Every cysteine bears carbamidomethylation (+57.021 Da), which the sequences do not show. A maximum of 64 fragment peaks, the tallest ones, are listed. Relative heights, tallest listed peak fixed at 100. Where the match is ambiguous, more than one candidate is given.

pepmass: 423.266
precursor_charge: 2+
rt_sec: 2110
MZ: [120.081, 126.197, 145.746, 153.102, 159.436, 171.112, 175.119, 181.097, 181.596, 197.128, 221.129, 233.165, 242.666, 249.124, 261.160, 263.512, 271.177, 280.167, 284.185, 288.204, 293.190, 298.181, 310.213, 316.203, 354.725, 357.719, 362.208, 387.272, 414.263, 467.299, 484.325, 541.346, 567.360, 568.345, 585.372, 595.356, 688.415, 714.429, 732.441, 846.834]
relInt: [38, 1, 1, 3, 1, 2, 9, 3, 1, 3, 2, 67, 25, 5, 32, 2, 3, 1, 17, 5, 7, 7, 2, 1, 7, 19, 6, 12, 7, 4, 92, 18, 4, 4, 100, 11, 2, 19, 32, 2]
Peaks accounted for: 585.372 y5, 484.325 y4, 233.165 a2, 120.081 F immonium, 261.160 b2, 732.441 y6, 242.666 y4^2, 357.719 y6-H2O^2, 714.429 y6-H2O, 284.185 y5-H2O^2, 387.272 y3, 175.119 y1, 293.190 y5^2, 414.263 p-H2O^2, 362.208 b3, 249.124 int. FT, 288.204 y2, 467.299 y4-NH3, 567.360 y5-H2O, 568.345 y5-NH3, 271.177 y2-NH3, 197.128 int. PV, 221.129 int. FT-CO, 310.213 int. PVI
Peptide matches:
  LFTPVIR (near certain)
Formula: C41H68N10O9 | Calculated mass: 844.5171 Da | Bonds covered: 6 of 6 | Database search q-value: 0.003 | Protein match: Dihydrolipoyl dehydrogenase (pdhD1, A0A0D8FUU0) | Neutral mass: 844.517 Da | Order taken from the database: none

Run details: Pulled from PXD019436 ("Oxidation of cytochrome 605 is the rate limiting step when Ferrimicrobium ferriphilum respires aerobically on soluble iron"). Sample origin: Ferrimicrobium acidiphilum DSM 19497. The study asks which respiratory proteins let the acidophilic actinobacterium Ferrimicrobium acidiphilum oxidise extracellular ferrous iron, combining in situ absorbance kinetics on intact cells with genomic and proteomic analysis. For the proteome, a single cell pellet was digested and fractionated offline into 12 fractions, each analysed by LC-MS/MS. Conditions of this sample: strain: DSM 19497; material: cells. Protein cleavage by trypsin. Run on Orbitrap Fusion, fragmented with HCD.